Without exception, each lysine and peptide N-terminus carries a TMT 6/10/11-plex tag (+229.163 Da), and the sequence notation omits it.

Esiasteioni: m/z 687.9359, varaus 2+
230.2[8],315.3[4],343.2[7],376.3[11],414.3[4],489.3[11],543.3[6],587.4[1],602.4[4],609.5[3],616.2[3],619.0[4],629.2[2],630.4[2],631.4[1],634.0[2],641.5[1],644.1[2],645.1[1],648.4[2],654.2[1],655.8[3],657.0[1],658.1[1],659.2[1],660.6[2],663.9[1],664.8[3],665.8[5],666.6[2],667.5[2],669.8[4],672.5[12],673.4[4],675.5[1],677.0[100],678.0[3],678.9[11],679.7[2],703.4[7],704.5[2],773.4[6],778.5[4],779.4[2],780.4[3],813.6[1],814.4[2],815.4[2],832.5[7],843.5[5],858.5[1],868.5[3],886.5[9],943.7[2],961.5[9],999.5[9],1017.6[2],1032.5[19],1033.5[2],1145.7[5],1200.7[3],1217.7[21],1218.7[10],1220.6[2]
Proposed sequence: IAEETILK
Estimated confidence: 0.99
Competing matches: nothing close
Modifications: only the fixed ones
Calculated monoisotopic mass: 1373.8536 Da
Protein: Protein FAM50B (FAM50B, Q9Y247)
Residues: 35-42
Taxon: Homo sapiens
Order not fixed by the main ion series: none
Fragment assignments:
a1	315.3
b1	343.2
y1	376.3
b2	414.3
y2	489.3
b3	543.3
y3	602.4
b4	672.5
b4 isotope	673.4
precursor-H2O++	678.9
y4	703.4
y4 isotope	704.5
b5	773.4
y5-H2O	814.4
y5-NH3	815.4
y5	832.5
b6-H2O	868.5
b6	886.5
y6	961.5
b7	999.5
y7	1032.5
y7 isotope	1033.5

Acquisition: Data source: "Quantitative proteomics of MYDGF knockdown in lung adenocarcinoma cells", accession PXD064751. Sample species: Homo sapiens. Digested with trypsin. Run on Orbitrap Fusion Lumos, fragmented with CID. Fragment m/z values are accurate only to about 0.5.